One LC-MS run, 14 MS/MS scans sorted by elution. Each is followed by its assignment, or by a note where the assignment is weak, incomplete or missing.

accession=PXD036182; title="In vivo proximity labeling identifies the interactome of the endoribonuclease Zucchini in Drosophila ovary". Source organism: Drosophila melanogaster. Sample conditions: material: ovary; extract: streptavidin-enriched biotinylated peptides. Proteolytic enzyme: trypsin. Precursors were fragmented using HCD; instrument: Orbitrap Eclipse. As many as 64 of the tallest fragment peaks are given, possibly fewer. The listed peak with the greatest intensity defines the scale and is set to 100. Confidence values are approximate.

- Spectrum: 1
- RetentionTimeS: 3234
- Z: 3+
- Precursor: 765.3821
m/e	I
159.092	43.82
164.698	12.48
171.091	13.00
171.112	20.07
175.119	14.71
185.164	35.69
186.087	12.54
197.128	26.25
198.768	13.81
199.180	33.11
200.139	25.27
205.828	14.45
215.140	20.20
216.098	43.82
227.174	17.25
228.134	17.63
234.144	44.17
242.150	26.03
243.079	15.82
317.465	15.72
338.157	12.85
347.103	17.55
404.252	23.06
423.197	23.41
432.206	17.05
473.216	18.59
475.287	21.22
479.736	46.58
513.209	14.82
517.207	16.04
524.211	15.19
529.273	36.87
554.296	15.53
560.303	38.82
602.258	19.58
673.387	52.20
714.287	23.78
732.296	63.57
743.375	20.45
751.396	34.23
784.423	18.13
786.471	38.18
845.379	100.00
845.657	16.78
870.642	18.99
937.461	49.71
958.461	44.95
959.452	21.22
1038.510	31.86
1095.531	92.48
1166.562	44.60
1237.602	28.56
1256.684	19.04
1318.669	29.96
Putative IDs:
1. SQADC(cam)AVLIVAAGTGEFEAGISK (99%)
Mass error: -0.7 ppm
Ion assignments: 234.144 y(2); 404.252 y(4); 475.287 y(5); 751.396 y(7); 937.461 y(9); 1038.510 y(10); 1095.531 y(11); 1166.562 y(12); 1237.602 y(13); 216.098 b(2); 732.296 b(7); 845.379 b(8); 958.461 b(9); 432.206 y(8)-NH3²⁺; 1318.669 y(14)-H2O; 714.287 b(7)-H2O; 171.112 AV internal; 199.180 LI-CO internal; 227.174 LI internal; 242.150 VAA internal; 347.103 ADC(cam) internal

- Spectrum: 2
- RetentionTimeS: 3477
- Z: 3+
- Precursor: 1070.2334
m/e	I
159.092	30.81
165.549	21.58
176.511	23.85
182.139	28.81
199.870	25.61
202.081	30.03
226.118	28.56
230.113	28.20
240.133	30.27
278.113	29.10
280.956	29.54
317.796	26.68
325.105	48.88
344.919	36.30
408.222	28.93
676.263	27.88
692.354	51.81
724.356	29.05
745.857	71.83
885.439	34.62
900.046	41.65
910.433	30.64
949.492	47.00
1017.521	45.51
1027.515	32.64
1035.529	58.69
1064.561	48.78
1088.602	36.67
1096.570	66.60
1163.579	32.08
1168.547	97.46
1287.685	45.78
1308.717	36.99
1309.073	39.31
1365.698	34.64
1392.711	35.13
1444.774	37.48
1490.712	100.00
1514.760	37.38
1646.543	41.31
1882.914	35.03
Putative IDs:
1. KVNYETTLFIVASKTFTTQETITNATSAK isolated at M+1 (90%)
Ion assignments: 692.354 y(7); 1035.529 y(10); 1163.579 y(11); 1365.698 y(13); 1287.685 y(24)²⁺; 949.492 b(8); 1096.570 b(9); 1308.717 b(11); 1017.521 y(10)-H2O; 1882.914 y(18)-NH3; 1392.711 b(25)-H2O²⁺

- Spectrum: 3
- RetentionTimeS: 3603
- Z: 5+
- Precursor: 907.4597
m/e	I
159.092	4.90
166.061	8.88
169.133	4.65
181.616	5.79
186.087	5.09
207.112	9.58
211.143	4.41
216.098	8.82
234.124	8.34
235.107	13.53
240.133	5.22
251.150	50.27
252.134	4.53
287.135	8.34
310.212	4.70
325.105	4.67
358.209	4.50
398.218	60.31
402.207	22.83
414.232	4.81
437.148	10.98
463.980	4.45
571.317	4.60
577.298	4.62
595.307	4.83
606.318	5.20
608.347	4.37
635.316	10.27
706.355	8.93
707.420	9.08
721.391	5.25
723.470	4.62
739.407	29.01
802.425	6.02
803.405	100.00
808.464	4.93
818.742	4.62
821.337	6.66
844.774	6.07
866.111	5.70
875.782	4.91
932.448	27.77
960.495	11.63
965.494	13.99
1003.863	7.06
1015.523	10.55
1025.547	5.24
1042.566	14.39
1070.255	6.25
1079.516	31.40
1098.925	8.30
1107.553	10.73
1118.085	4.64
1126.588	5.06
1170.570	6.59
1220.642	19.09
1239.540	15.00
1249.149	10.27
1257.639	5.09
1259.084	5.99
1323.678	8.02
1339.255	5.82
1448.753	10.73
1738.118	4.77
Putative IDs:
1. IHFPLVTYAPVISAEKAYHEQLSVAEITNAC(cam)FEPANQM(ox)VK isolated at M+1 (90%)
Ion assignments: 635.316 y(5); 706.355 y(6); 803.405 y(7); 402.207 y(7)²⁺; 932.448 y(8); 1079.516 y(9); 1239.540 y(10); 251.150 b(2); 398.218 b(3); 608.347 b(5); 707.420 b(6); 808.464 b(7); 1042.566 b(9); 965.494 b(26)³⁺; 571.317 y(5)-CH4SO; 739.407 y(7)-CH4SO; 1015.523 y(9)-CH4SO; 186.087 NA internal; 207.112 YA-CO internal; 211.143 PL internal; 216.098 TN internal; 235.107 YA internal; 287.135 TNA internal; 310.212 PLV internal; 358.209 FPL internal; 437.148 C(cam)FE internal

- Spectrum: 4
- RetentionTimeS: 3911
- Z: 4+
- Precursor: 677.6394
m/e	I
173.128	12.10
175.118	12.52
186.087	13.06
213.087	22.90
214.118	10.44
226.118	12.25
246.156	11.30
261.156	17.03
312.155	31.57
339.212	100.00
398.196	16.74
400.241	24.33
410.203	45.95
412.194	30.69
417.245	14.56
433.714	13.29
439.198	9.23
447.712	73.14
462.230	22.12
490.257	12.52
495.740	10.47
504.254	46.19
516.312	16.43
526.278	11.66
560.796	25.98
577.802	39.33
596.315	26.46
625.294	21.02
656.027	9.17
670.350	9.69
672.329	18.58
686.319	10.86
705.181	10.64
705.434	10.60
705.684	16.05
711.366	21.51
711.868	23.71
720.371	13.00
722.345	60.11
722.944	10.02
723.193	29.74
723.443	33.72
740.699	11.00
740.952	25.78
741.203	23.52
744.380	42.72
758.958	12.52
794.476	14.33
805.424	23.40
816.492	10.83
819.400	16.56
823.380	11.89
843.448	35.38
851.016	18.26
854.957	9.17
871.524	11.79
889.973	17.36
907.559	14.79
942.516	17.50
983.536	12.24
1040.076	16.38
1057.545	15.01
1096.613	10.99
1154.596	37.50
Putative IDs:
1. NGQTREHALLAFTLGVKQ(deam)LIVGVNK (98%)
Mass error: +3.8 ppm
Ion assignments: 261.156 y(2); 417.245 y(4); 516.312 y(5); 871.524 y(8); 758.958 y(14)²⁺; 794.476 y(15)²⁺; 851.016 y(16)²⁺; 907.559 y(17)²⁺; 686.319 b(6); 823.380 b(7); 412.194 b(7)²⁺; 447.712 b(8)²⁺; 504.254 b(9)²⁺; 560.796 b(10)²⁺; 596.315 b(11)²⁺; 720.371 b(13)²⁺; 805.424 b(15)²⁺; 854.957 b(16)²⁺; 983.536 b(18)²⁺; 656.027 b(18)³⁺; 1040.076 b(19)²⁺; 1096.613 b(20)²⁺; 439.198 b(8)-NH3²⁺; 495.740 b(9)-NH3²⁺; 711.366 b(13)-H2O²⁺; 711.868 b(13)-H2O²⁺ M+1

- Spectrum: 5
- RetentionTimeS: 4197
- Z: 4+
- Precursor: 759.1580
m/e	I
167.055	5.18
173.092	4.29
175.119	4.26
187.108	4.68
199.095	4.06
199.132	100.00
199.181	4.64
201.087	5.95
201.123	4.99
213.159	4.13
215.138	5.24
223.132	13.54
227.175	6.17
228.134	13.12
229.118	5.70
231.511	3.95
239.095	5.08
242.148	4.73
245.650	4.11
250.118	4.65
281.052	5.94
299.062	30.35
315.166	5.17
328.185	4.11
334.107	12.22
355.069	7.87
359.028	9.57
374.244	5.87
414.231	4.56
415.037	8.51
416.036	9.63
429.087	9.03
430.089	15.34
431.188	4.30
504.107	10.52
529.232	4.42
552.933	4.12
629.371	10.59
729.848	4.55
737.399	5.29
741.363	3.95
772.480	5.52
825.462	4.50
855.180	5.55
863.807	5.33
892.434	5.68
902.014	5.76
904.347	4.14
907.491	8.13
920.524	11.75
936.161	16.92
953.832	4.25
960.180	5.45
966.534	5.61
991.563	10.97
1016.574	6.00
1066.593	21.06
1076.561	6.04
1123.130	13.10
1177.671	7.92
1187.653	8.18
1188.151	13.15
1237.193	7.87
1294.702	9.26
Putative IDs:
1. (cam)-VASMDVELTVEERNLLSVAYKNVIGAR (60%)
Ion assignments: 175.119 y(1); 629.371 y(6); 920.524 y(8); 991.563 y(9); 1177.671 y(11); 902.014 y(16)²⁺; 966.534 y(17)²⁺; 1066.593 y(19)²⁺; 1123.130 y(20)²⁺; 1187.653 y(21)²⁺; 1237.193 y(22)²⁺; 1294.702 y(23)²⁺; 936.161 y(25)³⁺; 228.134 b(2); 315.166 b(3); 953.832 b(26)³⁺; 242.148 IGA internal; 334.107 SMD internal; 529.232 EERN internal; 1188.151 y(21)²⁺ M+1

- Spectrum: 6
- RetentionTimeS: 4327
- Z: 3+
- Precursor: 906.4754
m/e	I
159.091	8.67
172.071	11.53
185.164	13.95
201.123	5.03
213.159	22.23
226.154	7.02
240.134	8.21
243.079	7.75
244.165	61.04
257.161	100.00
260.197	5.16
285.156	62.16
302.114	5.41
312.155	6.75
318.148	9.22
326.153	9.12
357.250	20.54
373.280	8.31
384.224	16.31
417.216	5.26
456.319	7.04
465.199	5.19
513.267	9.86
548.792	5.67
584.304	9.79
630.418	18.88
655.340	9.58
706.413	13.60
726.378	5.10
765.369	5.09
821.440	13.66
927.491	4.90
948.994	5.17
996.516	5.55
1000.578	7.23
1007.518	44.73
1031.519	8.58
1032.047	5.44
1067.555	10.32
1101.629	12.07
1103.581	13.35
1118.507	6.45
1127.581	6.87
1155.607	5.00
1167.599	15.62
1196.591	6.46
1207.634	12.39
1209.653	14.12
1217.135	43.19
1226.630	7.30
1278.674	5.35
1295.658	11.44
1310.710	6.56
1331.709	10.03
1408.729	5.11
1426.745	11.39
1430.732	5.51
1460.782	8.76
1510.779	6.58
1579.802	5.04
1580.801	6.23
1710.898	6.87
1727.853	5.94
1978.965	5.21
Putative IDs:
1. (cam)-NIVEAAAVRDITEASIWDSYVLPK (85%)
Mass error: -1.0 ppm
Ion assignments: 244.165 y(2); 357.250 y(3); 456.319 y(4); 706.413 y(6); 821.440 y(7); 1007.518 y(8); 1207.634 y(10); 1278.674 y(11); 996.516 y(17)²⁺; 1032.047 y(18)²⁺; 1067.555 y(19)²⁺; 1167.599 y(21)²⁺; 1217.135 y(22)²⁺; 172.071 b(1); 285.156 b(2); 384.224 b(3); 513.267 b(4); 584.304 b(5); 655.340 b(6); 726.378 b(7); 548.792 b(10)²⁺; 1209.653 b(11); 1310.710 b(12); 1510.779 b(14); 1710.898 b(16); 948.994 b(17)²⁺; 226.154 y(2)-H2O; 1103.581 y(9)-NH3; 1579.802 b(15)-H2O; 1580.801 b(15)-NH3; 257.161 a(2); 185.164 IV-CO internal; 201.123 SI internal; 213.159 IV internal; 302.114 WD internal; 465.199 DSYV internal; 159.091 imm(W)

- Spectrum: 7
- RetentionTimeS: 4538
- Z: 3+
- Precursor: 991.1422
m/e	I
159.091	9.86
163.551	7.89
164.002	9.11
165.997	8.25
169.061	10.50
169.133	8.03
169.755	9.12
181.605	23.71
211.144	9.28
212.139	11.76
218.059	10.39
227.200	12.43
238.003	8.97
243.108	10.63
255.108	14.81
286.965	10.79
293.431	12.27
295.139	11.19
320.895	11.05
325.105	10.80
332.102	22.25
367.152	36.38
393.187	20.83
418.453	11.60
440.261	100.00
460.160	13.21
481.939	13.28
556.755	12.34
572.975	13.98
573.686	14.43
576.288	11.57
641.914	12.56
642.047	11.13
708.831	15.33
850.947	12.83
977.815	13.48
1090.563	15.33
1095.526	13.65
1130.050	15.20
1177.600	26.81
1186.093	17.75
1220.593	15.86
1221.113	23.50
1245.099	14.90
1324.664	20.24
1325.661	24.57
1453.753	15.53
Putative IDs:
1. C(cam)GNQAALMELDDSLKFSFLQFDPAPR isolated at M+1 (90%)
Ion assignments: 440.261 y(4); 1090.563 y(9); 1177.600 y(10); 1324.664 y(11); 218.059 b(2); 332.102 b(3); 460.160 b(4); 1325.661 y(11) M+1

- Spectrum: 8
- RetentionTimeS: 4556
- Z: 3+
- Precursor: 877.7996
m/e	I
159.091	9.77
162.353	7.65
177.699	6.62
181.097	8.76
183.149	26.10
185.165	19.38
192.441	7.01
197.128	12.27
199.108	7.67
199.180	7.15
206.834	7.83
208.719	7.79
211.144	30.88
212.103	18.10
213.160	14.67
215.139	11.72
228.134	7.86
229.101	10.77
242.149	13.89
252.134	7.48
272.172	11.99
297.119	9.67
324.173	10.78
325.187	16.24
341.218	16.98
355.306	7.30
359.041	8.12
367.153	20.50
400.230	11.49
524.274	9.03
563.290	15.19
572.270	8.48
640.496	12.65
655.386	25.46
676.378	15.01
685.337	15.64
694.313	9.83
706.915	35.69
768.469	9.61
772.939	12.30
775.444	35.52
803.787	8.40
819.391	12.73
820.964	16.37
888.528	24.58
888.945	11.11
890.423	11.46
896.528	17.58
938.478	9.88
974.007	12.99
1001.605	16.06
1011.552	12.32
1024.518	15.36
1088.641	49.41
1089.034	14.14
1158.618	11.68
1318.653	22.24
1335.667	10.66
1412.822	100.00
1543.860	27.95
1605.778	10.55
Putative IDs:
1. VIQLETAVGAAMKC(cam)FDGAIGINVPR isolated at M+1 (99%)
Ion assignments: 272.172 y(2); 655.386 y(6); 768.469 y(7); 896.528 y(9); 1011.552 y(10); 1158.618 y(11); 1318.653 y(12); 888.945 y(17)²⁺; 938.478 y(18)²⁺; 974.007 y(19)²⁺; 1024.518 y(20)²⁺; 1089.034 y(21)²⁺; 213.160 b(2); 341.218 b(3); 185.165 a(2); 228.134 AVG internal; 242.149 GAI internal

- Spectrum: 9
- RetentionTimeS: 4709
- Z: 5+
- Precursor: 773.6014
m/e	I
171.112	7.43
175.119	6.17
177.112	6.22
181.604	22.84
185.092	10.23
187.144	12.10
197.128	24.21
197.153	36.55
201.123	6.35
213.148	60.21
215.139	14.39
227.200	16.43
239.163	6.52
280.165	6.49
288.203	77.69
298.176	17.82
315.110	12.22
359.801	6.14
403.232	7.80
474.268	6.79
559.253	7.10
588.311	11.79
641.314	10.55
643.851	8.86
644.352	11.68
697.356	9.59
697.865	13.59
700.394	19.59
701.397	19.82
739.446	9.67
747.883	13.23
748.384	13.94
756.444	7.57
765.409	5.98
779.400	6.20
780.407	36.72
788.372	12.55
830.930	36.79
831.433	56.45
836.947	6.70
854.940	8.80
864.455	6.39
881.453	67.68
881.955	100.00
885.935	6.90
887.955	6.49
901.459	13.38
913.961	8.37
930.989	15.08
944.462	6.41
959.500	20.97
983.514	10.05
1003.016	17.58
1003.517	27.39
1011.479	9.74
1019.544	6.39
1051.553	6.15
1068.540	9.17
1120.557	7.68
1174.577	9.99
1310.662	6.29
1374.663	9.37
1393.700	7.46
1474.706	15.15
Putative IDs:
1. LTTPTYGDLNHLVSLTMSGVTTC(cam)LRFPGQLNADLR isolated at M+2 (98%)
Ion assignments: 175.119 y(1); 288.203 y(2); 403.232 y(3); 474.268 y(4); 588.311 y(5); 701.397 y(6); 983.514 y(9); 643.851 y(11)²⁺; 700.394 y(12)²⁺; 780.407 y(13)²⁺; 830.930 y(14)²⁺; 881.453 y(15)²⁺; 930.989 y(16)²⁺; 959.500 y(17)²⁺; 1003.016 y(18)²⁺; 1068.540 y(19)²⁺; 215.139 b(2); 197.128 b(2)-H2O; 298.176 b(3)-H2O; 944.462 b(9)-H2O; 747.883 b(14)-H2O²⁺; 854.940 b(16)-H2O²⁺; 187.144 a(2); 201.123 SL internal; 644.352 y(11)²⁺ M+1; 748.384 b(14)-H2O²⁺ M+1; 831.433 y(14)²⁺ M+1; 881.955 y(15)²⁺ M+1; 1003.517 y(18)²⁺ M+1

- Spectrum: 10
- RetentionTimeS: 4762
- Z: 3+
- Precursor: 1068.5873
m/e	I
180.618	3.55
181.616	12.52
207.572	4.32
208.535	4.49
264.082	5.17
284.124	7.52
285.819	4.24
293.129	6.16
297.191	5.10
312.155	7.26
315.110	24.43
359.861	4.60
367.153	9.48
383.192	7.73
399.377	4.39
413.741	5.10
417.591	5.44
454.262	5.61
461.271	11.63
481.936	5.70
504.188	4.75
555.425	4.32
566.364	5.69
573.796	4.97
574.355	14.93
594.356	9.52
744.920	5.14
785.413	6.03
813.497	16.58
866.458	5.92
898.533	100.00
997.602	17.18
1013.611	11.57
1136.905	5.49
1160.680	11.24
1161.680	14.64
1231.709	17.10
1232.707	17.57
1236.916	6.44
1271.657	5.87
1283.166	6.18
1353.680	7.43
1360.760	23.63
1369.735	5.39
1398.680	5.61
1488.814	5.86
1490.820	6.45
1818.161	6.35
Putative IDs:
1. PIFSRIVSLFAEQNELQYAVPGGLIGVGTK (90%)
Mass error: +0.3 ppm
Ion assignments: 461.271 y(5); 574.355 y(6); 898.533 y(10); 997.602 y(11); 813.497 b(7); 1013.611 b(9); 1160.680 b(10); 1231.709 b(11); 1360.760 b(12); 1488.814 b(13); 744.920 b(13)²⁺; 866.458 b(15)²⁺; 1161.680 b(10) M+1; 1232.707 b(11) M+1

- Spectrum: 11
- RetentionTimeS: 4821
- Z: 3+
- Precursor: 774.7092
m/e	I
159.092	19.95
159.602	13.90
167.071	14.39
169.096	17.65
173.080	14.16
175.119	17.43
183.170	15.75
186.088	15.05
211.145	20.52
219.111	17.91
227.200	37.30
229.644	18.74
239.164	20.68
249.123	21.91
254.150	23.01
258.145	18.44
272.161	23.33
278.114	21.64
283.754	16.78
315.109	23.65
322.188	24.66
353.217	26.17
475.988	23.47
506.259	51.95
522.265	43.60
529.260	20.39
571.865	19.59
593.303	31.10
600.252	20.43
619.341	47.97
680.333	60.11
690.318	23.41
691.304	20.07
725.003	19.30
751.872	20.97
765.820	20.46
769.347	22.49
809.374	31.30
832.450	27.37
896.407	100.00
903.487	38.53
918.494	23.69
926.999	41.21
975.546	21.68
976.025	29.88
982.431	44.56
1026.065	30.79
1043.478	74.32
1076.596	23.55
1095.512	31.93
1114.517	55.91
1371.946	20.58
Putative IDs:
1. FTFVC(cam)PTEIIAFSESAAEFR (99%)
Mass error: +0.8 ppm
Ion assignments: 175.119 y(1); 322.188 y(2); 522.265 y(4); 593.303 y(5); 680.333 y(6); 809.374 y(7); 896.407 y(8); 1043.478 y(9); 1114.517 y(10); 249.123 b(2); 982.431 b(8); 1095.512 b(9)

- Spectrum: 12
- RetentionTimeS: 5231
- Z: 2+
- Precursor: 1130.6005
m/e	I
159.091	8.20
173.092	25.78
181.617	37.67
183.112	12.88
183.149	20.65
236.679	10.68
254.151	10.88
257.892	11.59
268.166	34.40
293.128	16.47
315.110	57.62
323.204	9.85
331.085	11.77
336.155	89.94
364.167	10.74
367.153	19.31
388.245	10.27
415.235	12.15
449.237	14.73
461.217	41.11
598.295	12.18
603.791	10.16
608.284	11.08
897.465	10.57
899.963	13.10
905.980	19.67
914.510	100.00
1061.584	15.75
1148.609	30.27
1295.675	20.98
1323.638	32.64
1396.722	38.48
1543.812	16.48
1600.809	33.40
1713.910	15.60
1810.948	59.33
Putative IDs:
1. TAYLPLGFTFSFPC(cam)VQLGLK isolated at M+1 (99%)
Ion assignments: 914.510 y(8); 1061.584 y(9); 1148.609 y(10); 1295.675 y(11); 1396.722 y(12); 1543.812 y(13); 1600.809 y(14); 1713.910 y(15); 1810.948 y(16); 905.980 y(16)²⁺; 173.092 b(2); 336.155 b(3); 449.237 b(4); 897.465 y(16)-NH3²⁺; 268.166 PLG internal; 415.235 PLGF internal

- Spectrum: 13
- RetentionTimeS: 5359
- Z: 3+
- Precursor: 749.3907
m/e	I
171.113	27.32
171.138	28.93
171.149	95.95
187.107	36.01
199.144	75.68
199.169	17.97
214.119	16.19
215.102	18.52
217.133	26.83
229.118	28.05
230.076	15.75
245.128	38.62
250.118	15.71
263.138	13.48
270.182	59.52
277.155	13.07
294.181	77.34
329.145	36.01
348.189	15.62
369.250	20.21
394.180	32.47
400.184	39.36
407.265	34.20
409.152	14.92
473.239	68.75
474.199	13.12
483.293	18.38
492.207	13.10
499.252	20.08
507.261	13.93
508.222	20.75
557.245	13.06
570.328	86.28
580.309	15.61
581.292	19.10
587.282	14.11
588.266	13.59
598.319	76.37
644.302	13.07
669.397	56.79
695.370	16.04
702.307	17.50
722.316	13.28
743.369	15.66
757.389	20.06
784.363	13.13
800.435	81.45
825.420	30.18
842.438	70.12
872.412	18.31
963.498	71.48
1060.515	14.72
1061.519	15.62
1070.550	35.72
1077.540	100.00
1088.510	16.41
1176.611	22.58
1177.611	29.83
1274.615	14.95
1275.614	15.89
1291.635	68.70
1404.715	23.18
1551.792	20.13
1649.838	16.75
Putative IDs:
1. VVAVNDPFIDVNYMVYLFK (99%)
Mass error: +0.4 ppm
Ion assignments: 294.181 y(2); 407.265 y(3); 570.328 y(4); 669.397 y(5); 800.435 y(6); 963.498 y(7); 1077.540 y(8); 1176.611 y(9); 1291.635 y(10); 1404.715 y(11); 1551.792 y(12); 199.144 b(2); 270.182 b(3); 369.250 b(4); 483.293 b(5); 598.319 b(6); 695.370 b(7); 842.438 b(8); 1070.550 b(10); 277.155 y(2)-NH3; 1060.515 y(8)-NH3; 1274.615 y(10)-NH3; 580.309 b(6)-H2O; 581.292 b(6)-NH3; 825.420 b(8)-NH3; 171.149 a(2); 171.113 VA internal; 187.107 DV-CO internal; 214.119 VN internal; 215.102 DV internal; 217.133 PF-CO internal; 229.118 ID internal; 230.076 ND internal; 245.128 PF internal; 263.138 VY internal; 329.145 VND internal; 394.180 YMV internal; 400.184 AVND internal; 409.152 NYM internal; 473.239 DPFI internal; 474.199 NDPF internal; 492.207 DVNY internal; 507.261 MVYL internal; 508.222 VNYM internal; 557.245 YMVY internal; 1061.519 y(8)-NH3 M+1; 1177.611 y(9) M+1; 1275.614 y(10)-NH3 M+1

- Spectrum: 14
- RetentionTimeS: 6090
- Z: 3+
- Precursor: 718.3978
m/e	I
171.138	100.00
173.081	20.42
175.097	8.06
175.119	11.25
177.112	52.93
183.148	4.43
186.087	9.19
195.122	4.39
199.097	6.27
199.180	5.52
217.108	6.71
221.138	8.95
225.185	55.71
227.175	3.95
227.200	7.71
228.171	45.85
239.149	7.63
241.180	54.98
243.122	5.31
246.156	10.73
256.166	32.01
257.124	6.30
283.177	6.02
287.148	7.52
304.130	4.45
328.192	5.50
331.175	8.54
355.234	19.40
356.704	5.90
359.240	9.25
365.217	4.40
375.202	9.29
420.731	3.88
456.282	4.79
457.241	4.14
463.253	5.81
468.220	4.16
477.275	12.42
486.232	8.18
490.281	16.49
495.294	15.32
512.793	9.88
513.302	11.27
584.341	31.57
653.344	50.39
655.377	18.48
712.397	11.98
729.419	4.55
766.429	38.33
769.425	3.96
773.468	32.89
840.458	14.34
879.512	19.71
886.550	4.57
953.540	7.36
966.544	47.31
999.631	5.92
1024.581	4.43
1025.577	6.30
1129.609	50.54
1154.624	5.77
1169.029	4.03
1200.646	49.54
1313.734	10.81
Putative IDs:
1. (cam)-VVVTGAAGQIAYSLLYMIAR (55%)
Ion assignments: 175.119 y(1); 246.156 y(2); 359.240 y(3); 490.281 y(4); 653.344 y(5); 766.429 y(6); 879.512 y(7); 966.544 y(8); 1129.609 y(9); 1200.646 y(10); 1313.734 y(11); 256.166 b(2); 355.234 b(3); 456.282 b(4); 513.302 b(5); 584.341 b(6); 655.377 b(7); 712.397 b(8); 840.458 b(9); 953.540 b(10); 1024.581 b(11); 375.202 y(6)-NH3²⁺; 495.294 b(5)-H2O; 228.171 a(2); 186.087 GQ internal; 199.180 LL-CO internal; 227.175 LL internal; 257.124 AGQ internal